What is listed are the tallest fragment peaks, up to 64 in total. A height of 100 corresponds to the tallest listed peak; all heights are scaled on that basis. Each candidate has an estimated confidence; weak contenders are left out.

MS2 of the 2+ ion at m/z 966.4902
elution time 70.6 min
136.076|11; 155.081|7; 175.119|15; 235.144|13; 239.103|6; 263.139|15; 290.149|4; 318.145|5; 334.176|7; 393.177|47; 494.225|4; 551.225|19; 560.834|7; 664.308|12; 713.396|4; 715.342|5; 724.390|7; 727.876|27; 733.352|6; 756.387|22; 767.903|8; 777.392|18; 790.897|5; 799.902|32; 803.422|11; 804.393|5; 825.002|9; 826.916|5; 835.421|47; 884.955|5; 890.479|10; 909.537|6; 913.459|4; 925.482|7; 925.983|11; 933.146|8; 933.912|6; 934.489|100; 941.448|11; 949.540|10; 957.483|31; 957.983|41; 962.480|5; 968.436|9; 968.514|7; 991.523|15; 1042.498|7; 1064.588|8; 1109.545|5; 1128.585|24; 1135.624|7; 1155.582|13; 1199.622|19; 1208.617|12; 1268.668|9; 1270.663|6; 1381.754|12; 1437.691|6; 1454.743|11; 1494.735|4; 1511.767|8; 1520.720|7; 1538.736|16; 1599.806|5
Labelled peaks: y1 +R at 175.119 | y2 +D at 290.149 | y4 +NM(ox) at 551.225 | y5 +I at 664.308 | y6 +L at 777.392 | y7 +I at 890.479 | y8 +T at 991.523 | y9 +H at 1128.585 | y10 +A at 1199.622 | y11 +A at 1270.663 | y13 +PS at 1454.743 | y13 2+ at 727.876 | y14 +G at 1511.767 | y14 2+ at 756.387 | y15 2+ +S at 799.902 | y16 2+ +A at 835.421 | y17 2+ +V at 884.955 | b2 +YV at 263.139 | b3 +A at 334.176 | b8 at 733.352 | b9 +A at 804.393 | b10 +H at 941.448 | b11 +T at 1042.498 | b12 +I at 1155.582 | b13 +L at 1268.668 | b14 +I at 1381.754 | y6-CH4SO at 713.396 | y9-CH4SO at 1064.588 | y10-CH4SO at 1135.624 | y14-NH3 at 1494.735 | y14-CH4SO 2+ at 724.390 | y15-CH4SO 2+ at 767.903 | y15-H2O 2+ at 790.897 | y16-CH4SO 2+ at 803.422 | y16-NH3 2+ at 826.916 | b8-H2O at 715.342 | a2 at 235.144 | a10 at 913.459 | precursor-CH4SO 2+ at 934.489 | precursor-H2O 2+ at 957.483 | precursor-NH3 2+ at 957.983 | internal GP at 155.081 | Imm-Y at 136.076
Candidate peptides:
  YVASGPSAAHTILINM(ox)DR (99%)
Elemental formula: C83H134N24O27S
Monoisotopic mass: 1930.9571 Da
Precursor mass error: +4.5 ppm
Explained intensity: 77%
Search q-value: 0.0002
Taxon: Drosophila melanogaster
Residues whose order the peaks leave open: P6-S7, N15-M16

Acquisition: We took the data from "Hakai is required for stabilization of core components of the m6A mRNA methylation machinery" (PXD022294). Sample source (organism): Drosophila melanogaster. Conditions of this sample: strain: S2R+; material: cells; silac mix: Hakai knockdown (heavy) vs lacZ control knockdown (light), forward. The peptides come from proteins digested with trypsin. Note that the data were acquired on Q Exactive Plus with HCD fragmentation.